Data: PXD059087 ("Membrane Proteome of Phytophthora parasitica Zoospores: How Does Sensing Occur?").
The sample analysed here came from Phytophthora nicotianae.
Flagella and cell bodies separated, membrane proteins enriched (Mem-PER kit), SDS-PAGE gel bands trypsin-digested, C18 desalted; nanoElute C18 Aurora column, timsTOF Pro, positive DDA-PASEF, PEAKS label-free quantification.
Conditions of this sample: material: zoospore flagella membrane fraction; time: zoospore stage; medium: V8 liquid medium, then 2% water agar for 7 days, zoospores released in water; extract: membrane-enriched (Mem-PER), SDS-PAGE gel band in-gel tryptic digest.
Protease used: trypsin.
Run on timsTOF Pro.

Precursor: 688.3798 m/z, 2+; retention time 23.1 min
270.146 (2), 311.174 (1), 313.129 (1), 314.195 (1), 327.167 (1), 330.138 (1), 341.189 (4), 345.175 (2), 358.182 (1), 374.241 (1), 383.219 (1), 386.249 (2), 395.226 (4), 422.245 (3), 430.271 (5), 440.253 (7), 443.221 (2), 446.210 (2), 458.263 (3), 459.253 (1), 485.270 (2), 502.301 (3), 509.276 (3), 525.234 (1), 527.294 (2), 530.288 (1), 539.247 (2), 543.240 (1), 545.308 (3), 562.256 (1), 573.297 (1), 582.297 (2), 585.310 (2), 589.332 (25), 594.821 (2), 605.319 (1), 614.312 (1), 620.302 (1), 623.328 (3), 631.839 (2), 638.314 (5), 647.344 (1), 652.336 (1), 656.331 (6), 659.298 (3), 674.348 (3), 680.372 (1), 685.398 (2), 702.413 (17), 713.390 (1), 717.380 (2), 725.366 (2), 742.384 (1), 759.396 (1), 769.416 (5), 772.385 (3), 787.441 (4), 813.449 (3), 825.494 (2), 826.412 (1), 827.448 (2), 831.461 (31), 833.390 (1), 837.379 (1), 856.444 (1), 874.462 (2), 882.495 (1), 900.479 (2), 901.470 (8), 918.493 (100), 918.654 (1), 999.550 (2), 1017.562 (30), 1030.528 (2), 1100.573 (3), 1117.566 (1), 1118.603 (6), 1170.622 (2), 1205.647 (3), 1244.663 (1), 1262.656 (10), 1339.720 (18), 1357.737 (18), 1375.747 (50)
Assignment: LGSTVSEISQNLK
ID confidence: 0.99
Modifications: none
Formula: C58H102N16O22
Theoretical neutral mass: 1374.7355 Da
Explained intensity: 72%
Cleavages seen: 10 of 12
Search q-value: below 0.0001
Species: Phytophthora nicotianae
Precursor neutral mass: 1374.745 Da
Order taken from the database: N11-K13
Explained peaks: 374.241 (y3), 430.271 (a5), 440.253 (b5-H2O), 458.263 (b5), 485.270 (y4-NH3), 502.301 (y4), 509.276 (y9^2), 589.332 (y5), 623.328 (y12-NH3^2), 631.839 (y12^2), 656.331 (b7-H2O), 674.348 (b7), 685.398 (y6-NH3), 702.413 (y6), 769.416 (b8-H2O), 813.449 (y7-H2O), 831.461 (y7), 856.444 (b9-H2O), 874.462 (b9), 900.479 (y8-H2O), 901.470 (y8-NH3), 918.493 (y8), 999.550 (y9-H2O), 1017.562 (y9), 1118.603 (y10), 1205.647 (y11), 1244.663 (y12-H2O), 1262.656 (y12), 1375.747 (parent)